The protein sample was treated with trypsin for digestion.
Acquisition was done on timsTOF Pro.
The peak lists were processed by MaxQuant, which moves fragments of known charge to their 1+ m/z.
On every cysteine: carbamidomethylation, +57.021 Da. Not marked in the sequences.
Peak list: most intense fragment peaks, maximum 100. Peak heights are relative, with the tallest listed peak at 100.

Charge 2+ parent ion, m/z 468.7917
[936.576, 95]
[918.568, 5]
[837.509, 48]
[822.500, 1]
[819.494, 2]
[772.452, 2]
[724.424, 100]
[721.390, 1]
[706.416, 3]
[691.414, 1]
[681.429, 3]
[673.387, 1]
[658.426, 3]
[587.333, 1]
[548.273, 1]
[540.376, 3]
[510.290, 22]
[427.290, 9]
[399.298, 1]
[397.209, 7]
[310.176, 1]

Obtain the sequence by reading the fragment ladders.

The neutral mass is 935.569 Da for the 2+ precursor at m/z 468.7917.

y series read C-terminus first; origin at water plus a proton (19.018):
y2 310.176: +291.158 = a gap, perhaps K + Y
y3 397.209: +87.033 = S
y4 510.290: +113.081 = L/I
y? 724.424: +214.134 = a gap, perhaps L/I + T
y? 837.509: +113.085 = L/I
Last y ion to MH+: 99.07 = V

b ions in order from the N-terminus, measured from a proton (1.007):
b? 427.290: +426.283 = an unread stretch
b? 540.376: +113.086 = L/I
End of the b ladder to MH+ - H2O: 378.19 = an unread stretch

Sequence with mass gaps: VL[214.134 Da]LS[291.158 Da]. Read L as L or I.

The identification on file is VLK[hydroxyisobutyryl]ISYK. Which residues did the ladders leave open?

- K[hydroxyisobutyryl]: calculated 214.132, observed 214.134
- YK: calculated 291.158, observed 291.158
Whole peptide: calculated 935.569 Da, measured 935.569.

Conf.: probable, 90%
Annotated peaks: 310.176 (y2+), 397.209 (y3+), 399.298 (a3+), 427.290 (b3+), 510.290 (y4+), 540.376 (b4+), 706.416 (y5-H2O+), 724.424 (y5+), 819.494 (y6-H2O+), 837.509 (y6+), 936.576 (parent+)